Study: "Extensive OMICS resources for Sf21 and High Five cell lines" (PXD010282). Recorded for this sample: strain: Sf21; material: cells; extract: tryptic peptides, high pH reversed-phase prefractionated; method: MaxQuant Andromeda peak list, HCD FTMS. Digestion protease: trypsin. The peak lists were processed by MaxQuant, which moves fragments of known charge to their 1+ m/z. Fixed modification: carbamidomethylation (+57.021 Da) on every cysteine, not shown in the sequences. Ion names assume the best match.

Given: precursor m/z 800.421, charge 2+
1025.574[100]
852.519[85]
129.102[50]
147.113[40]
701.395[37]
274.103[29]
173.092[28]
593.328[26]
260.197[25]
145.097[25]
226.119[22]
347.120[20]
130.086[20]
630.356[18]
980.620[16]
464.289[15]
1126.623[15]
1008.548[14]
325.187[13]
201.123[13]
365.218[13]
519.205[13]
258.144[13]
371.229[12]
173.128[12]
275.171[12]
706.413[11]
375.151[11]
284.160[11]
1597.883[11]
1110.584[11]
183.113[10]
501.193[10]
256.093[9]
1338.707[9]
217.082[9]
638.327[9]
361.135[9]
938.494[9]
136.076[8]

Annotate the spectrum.
y1+ 147.113
y2+ 275.171
y5+ 630.356
y6+ 701.395
y9+ 1025.574
y10+ 1126.623
b2+ 201.123
y1-H2O+ 129.102
y1-NH3+ 130.086
y2-NH3+ 258.144
y3-NH3+ 371.229
y9-NH3+ 1008.548
b2-H2O+ 183.113
b3-H2O+ 284.160
a2+ 173.128
internal TGD-H2O 256.093
internal TGD 274.103
internal PQV 325.187
internal STGD 361.135
internal TGDT 375.151
internal PQVANQ 638.327

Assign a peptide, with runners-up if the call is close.
1) LSTGDTPQVANQLQK (near certain, 99%)

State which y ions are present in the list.
y1, y2, y5, y6, y9 and y10.

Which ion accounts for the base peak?
m/z 1025.574 corresponds to y9+, i.e. the last 9 residues (PQVANQLQK), charge 1+.

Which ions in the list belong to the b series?
b2.

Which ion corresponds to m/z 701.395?
The peak at m/z 701.395 belongs to y6+, i.e. the last 6 residues (ANQLQK), charge 1+.